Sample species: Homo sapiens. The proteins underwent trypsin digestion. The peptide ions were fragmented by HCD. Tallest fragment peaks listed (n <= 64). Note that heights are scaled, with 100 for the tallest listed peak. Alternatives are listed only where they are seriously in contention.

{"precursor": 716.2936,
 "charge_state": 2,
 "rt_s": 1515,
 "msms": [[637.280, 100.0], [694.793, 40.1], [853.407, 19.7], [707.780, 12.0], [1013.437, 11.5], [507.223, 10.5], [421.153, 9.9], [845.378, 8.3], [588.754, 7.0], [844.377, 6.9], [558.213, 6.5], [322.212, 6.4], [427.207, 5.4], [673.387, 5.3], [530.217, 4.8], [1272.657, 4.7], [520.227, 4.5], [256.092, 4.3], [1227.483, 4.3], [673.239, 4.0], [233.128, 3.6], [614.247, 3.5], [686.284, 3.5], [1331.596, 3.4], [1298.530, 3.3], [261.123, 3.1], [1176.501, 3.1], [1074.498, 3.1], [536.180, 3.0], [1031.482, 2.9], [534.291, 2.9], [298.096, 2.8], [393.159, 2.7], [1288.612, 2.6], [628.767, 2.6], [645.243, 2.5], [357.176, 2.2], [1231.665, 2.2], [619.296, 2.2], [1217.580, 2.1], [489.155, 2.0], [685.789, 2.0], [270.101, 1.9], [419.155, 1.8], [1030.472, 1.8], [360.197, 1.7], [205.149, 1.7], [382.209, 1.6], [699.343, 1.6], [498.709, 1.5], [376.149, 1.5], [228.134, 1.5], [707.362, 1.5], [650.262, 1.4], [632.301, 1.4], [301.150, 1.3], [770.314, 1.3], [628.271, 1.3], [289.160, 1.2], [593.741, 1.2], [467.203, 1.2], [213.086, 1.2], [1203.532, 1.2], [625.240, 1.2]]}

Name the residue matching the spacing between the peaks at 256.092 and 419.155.
gap=163.063; residue=tyrosine (Y); residue mass=163.063

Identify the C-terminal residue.
Arginine, written R.

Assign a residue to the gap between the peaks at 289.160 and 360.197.
Observed 71.037, residue mass 71.037, matched to alanine (A).

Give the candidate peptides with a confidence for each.
[+43.0058]-DPYC[+57.0215]HPVC[+57.0215]ANR
Posterior probability: 0.99

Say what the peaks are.
289.160,y2
360.197,y3
520.227,y4
619.296,y5
853.407,y7
427.207,y7^2+
1013.437,y8
507.223,y8^2+
1176.501,y9
588.754,y9^2+
637.280,y10^2+
256.092,b2
419.155,b3
498.709,y8-17^2+
628.767,y10-17^2+
707.780,p-17^2+
233.128,internal-PY-28
261.123,internal-PY
270.101,internal-C[+57.0215]H-28
298.096,internal-C[+57.0215]H
421.153,internal-PYC[+57.0215]
558.213,internal-PYC[+57.0215]H

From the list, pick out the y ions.
y2, y3, y4, y5, y7, y8, y9 and y10.

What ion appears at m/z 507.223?
That's y8^2+ at m/z 507.223, in other words the last 8 residues (CHPVCANR), charge 2+.